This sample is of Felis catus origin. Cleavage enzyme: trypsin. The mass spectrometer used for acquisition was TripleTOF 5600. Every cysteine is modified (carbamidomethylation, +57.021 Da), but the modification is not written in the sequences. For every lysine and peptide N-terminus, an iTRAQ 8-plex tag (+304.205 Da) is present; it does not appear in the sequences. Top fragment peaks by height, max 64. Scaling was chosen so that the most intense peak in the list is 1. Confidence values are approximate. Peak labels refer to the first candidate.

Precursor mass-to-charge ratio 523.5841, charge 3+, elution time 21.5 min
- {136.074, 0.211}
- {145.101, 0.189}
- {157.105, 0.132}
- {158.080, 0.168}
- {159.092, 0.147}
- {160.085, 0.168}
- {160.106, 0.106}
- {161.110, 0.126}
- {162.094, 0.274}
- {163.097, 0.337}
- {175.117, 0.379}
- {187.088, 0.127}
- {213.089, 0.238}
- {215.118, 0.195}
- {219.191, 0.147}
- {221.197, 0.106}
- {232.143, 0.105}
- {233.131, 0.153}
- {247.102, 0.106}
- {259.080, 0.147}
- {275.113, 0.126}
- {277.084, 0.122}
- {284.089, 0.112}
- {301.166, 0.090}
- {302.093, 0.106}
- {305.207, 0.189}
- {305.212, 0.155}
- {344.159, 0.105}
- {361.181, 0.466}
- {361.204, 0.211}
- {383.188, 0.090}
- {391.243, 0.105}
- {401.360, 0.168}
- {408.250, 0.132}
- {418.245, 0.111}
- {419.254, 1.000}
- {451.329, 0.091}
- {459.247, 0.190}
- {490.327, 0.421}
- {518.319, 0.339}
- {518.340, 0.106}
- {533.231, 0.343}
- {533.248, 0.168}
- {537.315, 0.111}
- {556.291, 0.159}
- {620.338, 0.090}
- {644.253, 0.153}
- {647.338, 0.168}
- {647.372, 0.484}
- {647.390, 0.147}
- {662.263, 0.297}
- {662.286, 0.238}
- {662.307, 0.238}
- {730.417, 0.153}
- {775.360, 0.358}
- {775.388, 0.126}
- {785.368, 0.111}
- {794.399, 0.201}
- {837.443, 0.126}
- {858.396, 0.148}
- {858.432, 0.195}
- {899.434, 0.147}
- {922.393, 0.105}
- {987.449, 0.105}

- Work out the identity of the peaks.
    419.254 b(1)
  647.372 b(3)
  361.181 y(3)
  490.327 a(2)
  175.117 y(1)
  775.360 y(7)
  533.231 y(5)
  518.319 b(2)
  662.263 y(6)
  794.399 b(4)
  305.212 cleaved tag
  644.253 y(6)-H2O
  858.396 y(8)-CH4SO
  232.143 y(2)
  344.159 y(3)-NH3
  922.393 y(8)

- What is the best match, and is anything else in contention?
  NVEM[Oxidation]LEGDEGR
Confidence: 99%